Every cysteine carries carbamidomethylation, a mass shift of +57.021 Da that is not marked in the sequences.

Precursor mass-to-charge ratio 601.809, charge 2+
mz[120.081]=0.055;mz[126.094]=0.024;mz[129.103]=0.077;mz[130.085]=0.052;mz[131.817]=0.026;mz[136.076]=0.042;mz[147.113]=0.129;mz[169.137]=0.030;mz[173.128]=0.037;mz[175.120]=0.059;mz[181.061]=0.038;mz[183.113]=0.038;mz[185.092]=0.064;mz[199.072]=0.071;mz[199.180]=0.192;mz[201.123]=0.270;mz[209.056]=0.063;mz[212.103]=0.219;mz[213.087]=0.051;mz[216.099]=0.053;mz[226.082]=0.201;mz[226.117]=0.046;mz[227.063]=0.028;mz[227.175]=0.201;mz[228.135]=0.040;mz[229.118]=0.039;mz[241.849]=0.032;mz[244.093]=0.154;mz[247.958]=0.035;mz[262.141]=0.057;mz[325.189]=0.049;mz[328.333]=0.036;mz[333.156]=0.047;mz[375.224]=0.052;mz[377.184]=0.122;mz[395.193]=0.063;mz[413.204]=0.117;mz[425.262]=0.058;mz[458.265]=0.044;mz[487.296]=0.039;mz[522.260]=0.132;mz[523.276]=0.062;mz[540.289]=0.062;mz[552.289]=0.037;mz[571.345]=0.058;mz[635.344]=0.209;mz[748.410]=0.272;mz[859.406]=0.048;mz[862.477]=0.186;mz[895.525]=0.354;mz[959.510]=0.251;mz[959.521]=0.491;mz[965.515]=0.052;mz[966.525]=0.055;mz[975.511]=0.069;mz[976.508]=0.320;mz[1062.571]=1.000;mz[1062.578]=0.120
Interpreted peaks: 147.113: y1 +K, 262.141: y2 +D, 375.224: y3 +L, 522.260: y4 +M(ox), 635.344: y5 +L, 862.477: y7 +NI, 959.521: y8 +P, 244.093: b2 +EN, 129.103: y1-H2O, 130.085: y1-NH3, 458.265: y4-CH4SO, 571.345: y5-CH4SO, 895.525: y8-CH4SO, 226.082: b2-H2O, 216.099: a2, 325.189: int PNI, 487.296: int ILM(ox)L
Likeliest peptide: ENPNILM(ox)LDK
Assignment confidence: 0.99
Elemental formula: C51H87N13O18S | Theoretical neutral mass: 1201.6013 Da | Backbone bonds with an ion: 7 of 9 | Source protein: peptidylprolyl isomerase (LOC113493388, A0A7E5VFS7) | Residues: 462-471 | Species: Trichoplusia ni | Order not fixed by the main ion series: E1-N2, N4-I5

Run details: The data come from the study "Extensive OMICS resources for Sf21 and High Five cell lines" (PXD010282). The study's record names Spodoptera frugiperda and Trichoplusia ni. Sample conditions: strain: High Five; material: cells; extract: tryptic peptides, high pH reversed-phase prefractionated; method: MaxQuant Andromeda peak list, HCD FTMS. Digestion enzyme: trypsin. Fragments with a clear isotope pattern were recalculated as singly charged ions.